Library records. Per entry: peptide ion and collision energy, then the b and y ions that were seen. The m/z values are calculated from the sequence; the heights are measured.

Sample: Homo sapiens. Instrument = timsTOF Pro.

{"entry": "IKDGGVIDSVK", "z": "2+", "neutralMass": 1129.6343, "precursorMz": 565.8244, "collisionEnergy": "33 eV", "peaks": [[242.186, 391, "b2"], [333.213, 592, "y3"], [414.235, 407, "b4"], [448.240, 548, "y4"], [561.324, 320, "y5"], [683.409, 310, "b7"], [717.414, 119, "y7"], [774.436, 760, "y8"], [798.436, 483, "b8"], [889.463, 999, "y9"], [1017.557, 407, "y10"]]}

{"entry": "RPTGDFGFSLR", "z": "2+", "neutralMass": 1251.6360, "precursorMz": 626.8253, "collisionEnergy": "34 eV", "peaks": [[355.209, 825, "b3"], [412.230, 492, "b4"], [522.303, 449, "y4"], [527.257, 775, "b5"], [579.325, 782, "y5"], [674.326, 579, "b6"], [726.393, 999, "y6"], [731.347, 500, "b7"], [878.416, 239, "b8"], [898.442, 594, "y8"], [965.448, 840, "b9"], [999.489, 485, "y9"], [1096.542, 558, "y10"]]}

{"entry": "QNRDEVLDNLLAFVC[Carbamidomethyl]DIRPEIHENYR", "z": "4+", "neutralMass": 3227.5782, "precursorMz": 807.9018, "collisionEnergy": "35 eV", "peaks": [[542.755, 659, "b9^2+"], [599.297, 999, "b10^2+"], [663.849, 181, "y10^2+"], [718.327, 168, "y5"], [742.348, 199, "b6"], [801.378, 212, "y12^2+"], [855.432, 292, "b7"], [924.447, 371, "y14^2+"], [959.965, 557, "y15^2+"], [960.453, 230, "y7"], [1016.507, 349, "y16^2+"], [1057.506, 300, "y8"], [1073.049, 464, "y17^2+"], [1084.502, 248, "b9"], [1197.586, 203, "b10"]]}

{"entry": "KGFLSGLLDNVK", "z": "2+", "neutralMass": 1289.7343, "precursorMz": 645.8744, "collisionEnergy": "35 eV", "peaks": [[333.192, 947, "b3"], [360.224, 589, "y3"], [446.276, 679, "b4"], [475.251, 507, "y4"], [588.335, 164, "y5"], [701.419, 544, "y6"], [703.414, 910, "b7"], [758.441, 462, "y7"], [816.498, 999, "b8"], [845.473, 813, "y8"], [931.525, 760, "b9"], [958.557, 932, "y9"], [1045.568, 373, "b10"], [1105.625, 320, "y10"], [1144.636, 164, "b11"], [1162.647, 447, "y11"]]}